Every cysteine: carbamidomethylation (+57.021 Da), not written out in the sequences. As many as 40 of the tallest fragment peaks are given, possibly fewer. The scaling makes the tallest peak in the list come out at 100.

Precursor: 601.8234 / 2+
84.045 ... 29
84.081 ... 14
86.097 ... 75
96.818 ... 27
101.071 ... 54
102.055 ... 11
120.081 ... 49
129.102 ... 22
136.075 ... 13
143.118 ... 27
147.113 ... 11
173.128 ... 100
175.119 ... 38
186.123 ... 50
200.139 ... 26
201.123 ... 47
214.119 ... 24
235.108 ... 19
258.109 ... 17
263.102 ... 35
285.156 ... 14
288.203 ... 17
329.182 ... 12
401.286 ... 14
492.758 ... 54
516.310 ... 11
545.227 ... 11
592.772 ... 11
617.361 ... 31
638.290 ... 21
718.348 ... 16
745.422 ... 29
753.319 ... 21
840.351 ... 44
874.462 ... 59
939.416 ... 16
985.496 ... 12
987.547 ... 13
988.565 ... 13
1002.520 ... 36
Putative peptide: SLQEQTDIIR (0.99)
PTMs: none; Error: +1.6 ppm; Matched intensity: 57%; Cleavages seen: 8 of 9; Measured neutral mass: 1201.632 Da
Interpreted peaks: y1 = 175.12, y2 = 288.20, y3 = 401.29, y4 = 516.31, y5 = 617.36, y6 = 745.42, y7 = 874.46, y8 = 1002.52, b2 = 201.12, b3 = 329.18, y8-NH3 = 985.50, y8-H2O 2+ = 492.76, a2 = 173.13, internal QE = 258.11, immonium E-H2O = 84.05, immonium L/I = 86.10, immonium Q = 101.07, immonium E = 102.06

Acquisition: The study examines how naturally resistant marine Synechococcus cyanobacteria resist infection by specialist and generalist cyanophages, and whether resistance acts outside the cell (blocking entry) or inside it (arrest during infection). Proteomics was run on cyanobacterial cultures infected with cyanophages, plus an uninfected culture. Sample details: organism: Synechococcus; treatment: cyanophage infection. Proteolysis: trypsin. Data were collected with HCD fragmentation on Q Exactive.